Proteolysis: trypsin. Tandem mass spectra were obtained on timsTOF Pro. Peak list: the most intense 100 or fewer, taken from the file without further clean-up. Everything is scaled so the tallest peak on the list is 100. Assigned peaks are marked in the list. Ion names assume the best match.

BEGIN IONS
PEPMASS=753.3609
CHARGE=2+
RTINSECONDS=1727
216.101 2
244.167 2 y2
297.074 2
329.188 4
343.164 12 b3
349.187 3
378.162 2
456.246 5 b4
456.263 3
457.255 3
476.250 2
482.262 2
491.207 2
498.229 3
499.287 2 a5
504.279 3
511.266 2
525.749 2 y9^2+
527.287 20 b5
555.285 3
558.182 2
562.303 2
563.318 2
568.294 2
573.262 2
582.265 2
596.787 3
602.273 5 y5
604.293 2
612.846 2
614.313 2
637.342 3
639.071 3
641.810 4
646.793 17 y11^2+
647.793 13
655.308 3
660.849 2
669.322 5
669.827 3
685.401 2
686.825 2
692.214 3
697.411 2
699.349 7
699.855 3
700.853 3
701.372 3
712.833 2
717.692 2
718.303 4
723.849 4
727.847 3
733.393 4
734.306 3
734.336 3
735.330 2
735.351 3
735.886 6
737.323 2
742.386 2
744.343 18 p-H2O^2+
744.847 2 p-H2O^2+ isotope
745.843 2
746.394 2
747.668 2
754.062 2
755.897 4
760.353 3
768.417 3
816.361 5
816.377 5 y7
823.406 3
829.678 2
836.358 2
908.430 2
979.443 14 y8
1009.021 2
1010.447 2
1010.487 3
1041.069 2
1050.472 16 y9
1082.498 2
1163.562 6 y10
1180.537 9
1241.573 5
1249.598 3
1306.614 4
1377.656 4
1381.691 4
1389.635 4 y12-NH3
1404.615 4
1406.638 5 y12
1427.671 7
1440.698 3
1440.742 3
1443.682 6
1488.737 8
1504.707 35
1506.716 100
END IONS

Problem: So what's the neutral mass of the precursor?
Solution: 1504.707 Da, calculated as (m/z − 1.00728) × 2.

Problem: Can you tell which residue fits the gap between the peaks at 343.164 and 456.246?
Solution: The interval measures 113.082 and matches leucine or isoleucine (L/I), residue mass 113.084.

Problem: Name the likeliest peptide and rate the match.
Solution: VNEIAYDVDENPK
Reliability: 99%
Other contenders: none

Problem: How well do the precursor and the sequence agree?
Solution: Compared with the calculated m/z (753.3596), the error amounts to +1.8 ppm.